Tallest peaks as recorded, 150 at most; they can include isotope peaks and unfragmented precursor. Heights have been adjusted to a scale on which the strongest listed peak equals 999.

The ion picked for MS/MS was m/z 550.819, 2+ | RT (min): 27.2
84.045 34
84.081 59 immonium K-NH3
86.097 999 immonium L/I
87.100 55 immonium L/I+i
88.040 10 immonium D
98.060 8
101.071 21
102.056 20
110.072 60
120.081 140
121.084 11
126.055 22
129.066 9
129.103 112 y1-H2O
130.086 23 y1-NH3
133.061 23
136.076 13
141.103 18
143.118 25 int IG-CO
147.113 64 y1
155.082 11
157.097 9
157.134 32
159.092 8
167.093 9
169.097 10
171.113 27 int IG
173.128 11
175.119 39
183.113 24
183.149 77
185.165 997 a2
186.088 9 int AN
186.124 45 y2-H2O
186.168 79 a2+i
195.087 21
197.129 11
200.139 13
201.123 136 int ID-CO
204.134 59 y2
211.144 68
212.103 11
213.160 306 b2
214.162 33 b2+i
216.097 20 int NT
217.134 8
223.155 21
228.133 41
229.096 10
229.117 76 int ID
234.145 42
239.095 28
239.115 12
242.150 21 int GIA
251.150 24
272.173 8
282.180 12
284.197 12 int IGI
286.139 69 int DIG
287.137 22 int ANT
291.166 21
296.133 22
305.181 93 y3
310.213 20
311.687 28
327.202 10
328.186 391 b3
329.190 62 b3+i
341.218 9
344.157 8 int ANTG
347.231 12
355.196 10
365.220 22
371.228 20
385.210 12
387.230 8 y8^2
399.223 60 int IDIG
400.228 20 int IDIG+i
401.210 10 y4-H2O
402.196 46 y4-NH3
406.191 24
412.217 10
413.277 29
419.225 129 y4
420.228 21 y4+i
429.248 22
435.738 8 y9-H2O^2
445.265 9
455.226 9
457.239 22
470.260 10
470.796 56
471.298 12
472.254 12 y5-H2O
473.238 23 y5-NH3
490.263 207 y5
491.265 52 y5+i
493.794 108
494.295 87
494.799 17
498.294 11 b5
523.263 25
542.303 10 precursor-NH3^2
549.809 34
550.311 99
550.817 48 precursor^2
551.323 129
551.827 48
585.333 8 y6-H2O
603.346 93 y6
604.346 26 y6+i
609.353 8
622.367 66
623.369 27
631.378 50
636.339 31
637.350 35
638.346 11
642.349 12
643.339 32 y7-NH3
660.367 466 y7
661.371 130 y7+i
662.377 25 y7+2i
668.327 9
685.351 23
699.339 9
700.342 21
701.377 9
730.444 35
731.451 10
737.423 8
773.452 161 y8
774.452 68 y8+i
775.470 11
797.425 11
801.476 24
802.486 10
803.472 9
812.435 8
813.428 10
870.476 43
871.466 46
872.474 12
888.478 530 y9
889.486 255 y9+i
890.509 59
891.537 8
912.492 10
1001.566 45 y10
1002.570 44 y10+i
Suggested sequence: VIDIGIANTGK
Match probability: 0.99
PTMs: none
Molecular formula: C48H85N13O16
Intensity explained: 72%
Protein match: Transducin beta-like protein 2 (TBL2, Q9Y4P3)
Residues: 191-201
Taxon: Homo sapiens
Observed mass: 1099.623 Da
Order not shown by the fragments: none

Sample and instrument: The sample was obtained from Homo sapiens. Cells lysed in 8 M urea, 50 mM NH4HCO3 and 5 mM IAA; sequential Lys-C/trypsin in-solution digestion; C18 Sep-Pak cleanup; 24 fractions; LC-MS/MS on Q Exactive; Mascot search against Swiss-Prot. Experimental condition: run type: fraction series; strain: MHCC97H; material: cells; health: hepatocellular carcinoma; method: Q Exactive, data-dependent LC-MS/MS; fraction: fraction 10. MS/MS fragmentation: HCD.